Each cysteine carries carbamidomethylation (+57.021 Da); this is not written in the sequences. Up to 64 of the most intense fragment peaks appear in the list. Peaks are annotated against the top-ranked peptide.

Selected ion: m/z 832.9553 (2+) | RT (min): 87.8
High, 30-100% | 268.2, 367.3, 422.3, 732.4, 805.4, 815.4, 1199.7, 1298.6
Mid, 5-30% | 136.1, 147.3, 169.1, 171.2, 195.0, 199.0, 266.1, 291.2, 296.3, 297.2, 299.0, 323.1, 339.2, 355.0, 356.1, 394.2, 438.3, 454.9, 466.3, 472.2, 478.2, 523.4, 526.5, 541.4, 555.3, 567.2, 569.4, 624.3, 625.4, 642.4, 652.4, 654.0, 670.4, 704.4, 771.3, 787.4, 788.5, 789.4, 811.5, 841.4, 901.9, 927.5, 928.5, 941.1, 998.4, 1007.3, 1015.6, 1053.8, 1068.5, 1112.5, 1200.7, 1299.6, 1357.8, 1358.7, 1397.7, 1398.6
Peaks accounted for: y1 = 147.3; y3 = 422.3; y4 = 523.4; y5 = 624.3; y6 = 771.3; y8 = 927.5; y9 = 998.4; y10 = 1112.5; y11 = 1199.7; y12 = 1298.6; y13 = 1397.7; b2 = 169.1; b3 = 268.2; b4 = 367.3; b5 = 466.3; y15-H2O^2 = 788.5; a4 = 339.2; a5 = 438.3; y8 13C = 928.5; y11 13C = 1200.7; y12 13C = 1299.6; y13 13C = 1398.6
Top hit: APVVVSNAGVFTTFQK
How sure: secure, 99%
Other possibilities: none found
Molecular formula: C77H121N19O22; Monoisotopic mass: 1663.8934 Da; Explained intensity: 43%; Cleavages seen: 12 of 15; Measured neutral mass: 1663.896 Da; Residues whose order the peaks leave open: A1-P2, G9-V10, F14-Q15

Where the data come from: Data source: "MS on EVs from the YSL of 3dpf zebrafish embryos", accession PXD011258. Species: Danio rerio. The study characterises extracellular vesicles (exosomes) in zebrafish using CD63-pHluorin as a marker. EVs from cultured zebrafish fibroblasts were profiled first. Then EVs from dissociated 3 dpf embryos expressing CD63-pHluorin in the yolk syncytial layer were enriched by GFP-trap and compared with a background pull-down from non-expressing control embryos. Sample details: material: extracellular vesicles. Proteolysis: trypsin. Recorded with HCD fragmentation (instrument: LTQ Orbitrap). MS2 resolution: low (0.5 m/z tolerance).